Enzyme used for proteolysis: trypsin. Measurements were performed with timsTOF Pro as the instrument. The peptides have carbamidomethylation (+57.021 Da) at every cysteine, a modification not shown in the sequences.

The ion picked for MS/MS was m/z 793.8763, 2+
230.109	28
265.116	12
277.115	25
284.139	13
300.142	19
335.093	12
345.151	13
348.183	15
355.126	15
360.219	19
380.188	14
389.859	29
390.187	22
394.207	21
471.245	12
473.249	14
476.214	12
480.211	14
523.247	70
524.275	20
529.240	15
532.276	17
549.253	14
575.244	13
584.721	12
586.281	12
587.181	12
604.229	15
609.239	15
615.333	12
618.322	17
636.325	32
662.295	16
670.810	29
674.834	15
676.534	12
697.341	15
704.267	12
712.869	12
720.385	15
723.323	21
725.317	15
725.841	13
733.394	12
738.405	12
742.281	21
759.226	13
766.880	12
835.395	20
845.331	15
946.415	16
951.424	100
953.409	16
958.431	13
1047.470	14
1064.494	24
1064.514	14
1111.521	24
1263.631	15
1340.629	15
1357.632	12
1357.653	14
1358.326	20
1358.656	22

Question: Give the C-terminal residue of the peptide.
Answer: Residue: asparagine (N).

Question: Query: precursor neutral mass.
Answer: 1585.738 Da, which is the difference m/z − 1.00728 multiplied by 2.

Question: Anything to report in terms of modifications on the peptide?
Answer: Modifications to report: none.

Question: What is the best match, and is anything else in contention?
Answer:
  FVFEIPLHEMNPN - 0.99

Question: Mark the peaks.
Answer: 230.109 y2 | 380.188 LHE internal | 394.207 b3 | 476.214 y8²⁺ | 523.247 b4 | 604.229 y5 | 618.322 b5-H2O | 636.325 b5 | 662.295 y11-NH3²⁺ | 670.810 y11²⁺ | 733.394 b6 | 951.424 y8 | 1047.470 y9-NH3 | 1064.514 y9 | 1340.629 y11 | 1357.653 b11 | 1358.656 b11 M+1